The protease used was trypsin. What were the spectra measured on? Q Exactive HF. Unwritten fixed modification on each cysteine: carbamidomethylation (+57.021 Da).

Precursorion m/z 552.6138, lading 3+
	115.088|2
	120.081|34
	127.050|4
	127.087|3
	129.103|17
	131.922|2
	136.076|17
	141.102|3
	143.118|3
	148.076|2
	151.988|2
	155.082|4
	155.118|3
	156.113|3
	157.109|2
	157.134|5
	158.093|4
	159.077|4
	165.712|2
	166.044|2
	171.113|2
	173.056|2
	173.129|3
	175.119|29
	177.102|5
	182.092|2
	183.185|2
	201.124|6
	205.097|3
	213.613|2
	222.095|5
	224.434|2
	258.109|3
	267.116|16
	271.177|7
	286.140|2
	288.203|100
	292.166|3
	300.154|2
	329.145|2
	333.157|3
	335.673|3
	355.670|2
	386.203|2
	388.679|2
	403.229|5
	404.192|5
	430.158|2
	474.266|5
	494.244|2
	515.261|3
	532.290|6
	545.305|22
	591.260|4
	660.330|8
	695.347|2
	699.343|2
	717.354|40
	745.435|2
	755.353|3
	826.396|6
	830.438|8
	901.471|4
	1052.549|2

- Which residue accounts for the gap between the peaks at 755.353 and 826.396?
  The residue matching the gap of 71.043 is alanine (A), residue mass 71.037.

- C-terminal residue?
  Arginine, R.

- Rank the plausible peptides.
  MYKGFQALGDAADIR
Conf.: near certain, 99%

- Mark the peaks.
  120.081  immonium F
136.076  immonium Y
143.118  internal LG-CO
157.109  y1-H2O
158.093  y1-NH3
171.113  internal LG
173.056  internal GD
175.119  y1
177.102  internal GF-CO
205.097  internal GF
258.109  internal DAA
267.116  a2
271.177  y2-NH3
286.140  internal LGD
288.203  y2
292.166  internal YK
300.154  internal ADI
333.157  internal GFQ
386.203  y3-NH3
403.229  y3
404.192  internal GFQA
474.266  y4
545.305  y5
660.330  y6
699.343  y7-H2O
717.354  y7
755.353  b6
826.396  b7
830.438  y8
901.471  y9

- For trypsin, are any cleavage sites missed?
  The missed-cleavage count is 1, with no cut after K3.

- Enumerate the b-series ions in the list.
  b6 and b7.